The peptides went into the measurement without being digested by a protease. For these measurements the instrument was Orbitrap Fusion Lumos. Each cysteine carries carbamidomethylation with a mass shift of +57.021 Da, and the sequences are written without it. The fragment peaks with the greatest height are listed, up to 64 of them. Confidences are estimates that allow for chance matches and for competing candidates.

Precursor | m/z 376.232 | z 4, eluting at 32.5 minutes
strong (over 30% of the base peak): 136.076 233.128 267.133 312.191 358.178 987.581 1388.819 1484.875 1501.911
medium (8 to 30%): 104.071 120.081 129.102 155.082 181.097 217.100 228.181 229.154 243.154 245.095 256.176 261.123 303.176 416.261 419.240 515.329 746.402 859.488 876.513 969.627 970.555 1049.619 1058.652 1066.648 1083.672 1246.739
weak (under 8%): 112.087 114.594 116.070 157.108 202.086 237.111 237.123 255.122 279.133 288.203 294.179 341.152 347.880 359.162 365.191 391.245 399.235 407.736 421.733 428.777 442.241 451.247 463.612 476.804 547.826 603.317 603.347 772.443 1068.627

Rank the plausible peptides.
#1 RVYNGRLKVQRL [0.99]

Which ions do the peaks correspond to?
1501.911 -> p | 987.581 -> b8 | 136.076 -> immonium Y | 1083.672 -> y9 | 256.176 -> b2 | 416.261 -> y3 | 970.555 -> b8-NH3 | 515.329 -> y4 | 1066.648 -> y9-NH3 | 969.627 -> y8 | 746.402 -> b6 | 228.181 -> a2 | 859.488 -> b7 | 419.240 -> b3 | 1246.739 -> y10 | 120.081 -> b2-NH3++ | 365.191 -> b6-NH3++ | 476.804 -> y8-NH3++ | 288.203 -> y2 | 399.235 -> y3-NH3 | 391.245 -> a3 | 421.733 -> b7-NH3++ | 112.087 -> immonium R-NH3

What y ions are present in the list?
y2, y3, y4, y8, y9 and y10.

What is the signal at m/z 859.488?
The ion b7 accounts for m/z 859.488: the first 7 residues (RVYNGRL), charge 1+.

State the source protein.
Cilia- and flagella-associated protein 298 (CFAP298, P57076), residues 33 to 44.

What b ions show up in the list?
b2, b3, b6, b7 and b8.